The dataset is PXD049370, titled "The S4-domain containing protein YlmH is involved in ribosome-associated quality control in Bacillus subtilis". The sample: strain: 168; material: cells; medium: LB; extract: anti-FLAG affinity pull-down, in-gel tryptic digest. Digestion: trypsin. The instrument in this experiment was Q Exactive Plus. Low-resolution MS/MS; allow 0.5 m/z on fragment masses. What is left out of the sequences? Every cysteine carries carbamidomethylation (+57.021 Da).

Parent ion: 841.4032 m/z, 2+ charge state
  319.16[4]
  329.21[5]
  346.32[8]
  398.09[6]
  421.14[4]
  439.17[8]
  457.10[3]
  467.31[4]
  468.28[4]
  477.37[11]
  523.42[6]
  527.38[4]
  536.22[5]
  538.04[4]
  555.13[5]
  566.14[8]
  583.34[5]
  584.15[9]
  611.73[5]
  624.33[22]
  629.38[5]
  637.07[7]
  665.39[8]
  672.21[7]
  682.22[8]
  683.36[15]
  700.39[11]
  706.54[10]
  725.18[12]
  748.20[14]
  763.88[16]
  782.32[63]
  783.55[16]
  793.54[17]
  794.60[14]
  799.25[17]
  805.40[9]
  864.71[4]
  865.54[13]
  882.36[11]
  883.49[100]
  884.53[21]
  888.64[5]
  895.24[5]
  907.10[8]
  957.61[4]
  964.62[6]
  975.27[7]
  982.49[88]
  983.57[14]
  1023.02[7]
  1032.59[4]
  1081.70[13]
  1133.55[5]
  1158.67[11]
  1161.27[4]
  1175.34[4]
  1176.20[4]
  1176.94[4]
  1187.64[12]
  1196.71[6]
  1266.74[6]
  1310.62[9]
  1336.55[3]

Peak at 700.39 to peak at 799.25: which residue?
Delta = 98.86; match: valine (V) (residue mass 99.07).

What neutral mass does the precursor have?
1680.792 Da, the result of (m/z minus 1.00728) times 2.

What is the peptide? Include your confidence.
1. VSGQNDVVTGTFMGNR - 99%

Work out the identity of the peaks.
y8 = 883.49, y9 = 982.49, y7 = 782.32, y5 = 624.33, y8 M+1 = 884.53, b8 = 799.25, b7-NH3 = 683.36, y9 M+1 = 983.57, y10 = 1081.70, y8-H2O = 865.54, y6 = 725.18, b12-H2O = 1187.64, b9-H2O = 882.36, b7 = 700.39, y4 = 477.37, y12 = 1310.62, b6-NH3 = 584.15, b7-H2O = 682.22, y3 = 346.32, a7 = 672.21, y9-H2O = 964.62, y11 = 1196.71, b6-H2O = 583.34, y3-NH3 = 329.21, b5-H2O = 468.28, b10 = 957.61, b13 = 1336.55

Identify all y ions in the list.
y3, y4, y5, y6, y7, y8, y9, y10, y11 and y12.

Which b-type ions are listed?
b7, b8, b10 and b13.

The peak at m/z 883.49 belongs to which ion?
That's y8 at m/z 883.49, in other words the last 8 residues (TGTFMGNR), charge 1+.

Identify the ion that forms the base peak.
The signal at m/z 883.49 is annotated y8: the last 8 residues (TGTFMGNR), charge 1+.